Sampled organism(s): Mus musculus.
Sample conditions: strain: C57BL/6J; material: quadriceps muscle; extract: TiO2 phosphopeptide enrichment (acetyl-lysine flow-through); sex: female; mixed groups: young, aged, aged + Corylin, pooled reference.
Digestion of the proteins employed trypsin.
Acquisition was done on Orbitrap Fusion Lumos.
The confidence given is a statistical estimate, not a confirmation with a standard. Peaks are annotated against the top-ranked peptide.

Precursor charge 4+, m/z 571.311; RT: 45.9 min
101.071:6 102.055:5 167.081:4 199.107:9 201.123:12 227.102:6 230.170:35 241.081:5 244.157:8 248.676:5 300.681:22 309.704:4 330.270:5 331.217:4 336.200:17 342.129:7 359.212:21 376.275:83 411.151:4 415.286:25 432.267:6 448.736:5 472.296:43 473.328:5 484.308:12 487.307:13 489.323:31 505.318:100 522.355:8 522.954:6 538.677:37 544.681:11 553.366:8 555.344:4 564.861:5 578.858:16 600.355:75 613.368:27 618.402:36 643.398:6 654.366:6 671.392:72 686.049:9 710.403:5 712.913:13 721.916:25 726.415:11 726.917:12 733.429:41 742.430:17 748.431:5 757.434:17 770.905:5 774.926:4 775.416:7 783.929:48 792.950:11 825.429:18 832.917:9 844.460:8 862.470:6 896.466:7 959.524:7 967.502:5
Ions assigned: y(1) (376.275) | y(2) (505.318) | y(3) (618.402) | y(3)^2 (309.704) | y(4) (733.429) | y(5) (862.470) | y(6) (959.524) | y(9)^2 (770.905) | b(1) (359.212) | b(2) (472.296) | b(3) (600.355) | b(4) (671.392) | b(5) (742.430) | b(7)^2 (578.858) | b(11)^2 (832.917) | y(2)-H2O (487.307) | y(2)-H2O^2 (244.157) | y(5)-H2O (844.460) | y(9)-H3PO4^2 (721.916) | y(10)-H3PO4^2 (757.434) | y(11)-H3PO4^2 (792.950) | b(4)-NH3 (654.366) | b(8)-H3PO4^2 (613.368) | b(10)-H3PO4^2 (726.415) | b(11)-H3PO4^2 (783.929) | a(1) (331.217) | a(4) (643.398) | PE-CO internal (199.107) | PE internal (227.102) | PED internal (342.129) | GK(+229.16) internal (415.286) | immonium Q (101.071) | immonium E (102.055) | intact tag (230.170) | b(10)-H3PO4^2 13C (726.917)
Leading candidate: (+229.16)-ELQAAGK(+229.16)S(+79.97)PEDLEK(+229.16)
Match confidence: near certain
Lower-ranked matches: none close
Modified residues: a TMT 6/10/11-plex tag on the N-terminus, a TMT 6/10/11-plex tag on K7, phosphorylation on S8 and a TMT 6/10/11-plex tag on K14; Elemental formula: C88[13C]12H168N20[15N]3O34P; Calculated monoisotopic mass: 2281.2175 Da; Cleavages seen: 12 of 13; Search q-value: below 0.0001; Order taken from the database: G6-K7